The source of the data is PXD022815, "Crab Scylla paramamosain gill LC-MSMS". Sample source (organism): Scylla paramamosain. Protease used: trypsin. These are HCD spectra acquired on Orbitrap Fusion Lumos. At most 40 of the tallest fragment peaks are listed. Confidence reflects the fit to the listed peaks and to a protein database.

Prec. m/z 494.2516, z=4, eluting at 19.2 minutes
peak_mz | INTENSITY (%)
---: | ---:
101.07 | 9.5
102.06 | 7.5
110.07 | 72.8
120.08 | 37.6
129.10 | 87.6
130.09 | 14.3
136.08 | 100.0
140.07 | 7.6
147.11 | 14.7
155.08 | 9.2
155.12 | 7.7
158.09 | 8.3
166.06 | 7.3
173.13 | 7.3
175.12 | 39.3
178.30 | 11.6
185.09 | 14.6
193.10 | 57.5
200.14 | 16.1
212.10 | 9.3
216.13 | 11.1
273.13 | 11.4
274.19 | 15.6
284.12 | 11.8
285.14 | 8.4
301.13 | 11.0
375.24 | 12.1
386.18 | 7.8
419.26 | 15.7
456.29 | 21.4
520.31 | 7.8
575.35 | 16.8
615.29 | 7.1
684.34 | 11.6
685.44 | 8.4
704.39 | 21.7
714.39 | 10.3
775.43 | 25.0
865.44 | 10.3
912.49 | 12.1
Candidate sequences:
1. GYNIHYKADHAETVTVR	fairly confident
Elemental formula: C87H132N26O27 | Intensity explained: 56% | Bonds covered: 7 of 16 | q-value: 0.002 | Neutral mass: 1972.977 Da | Order not fixed by the main ion series: G1-D9, T13-V14
Peaks accounted for: 175.12 = y1; 274.19 = y2; 375.24 = y3; 575.35 = y5; 704.39 = y6; 775.43 = y7; 912.49 = y8; 158.09 = y1-NH3; 456.29 = y4-H2O; 193.10 = a2; 200.14 = int. KA; 273.13 = int. HY-CO; 301.13 = int. HY; 102.06 = immonium E; 110.07 = immonium H; 136.08 = immonium Y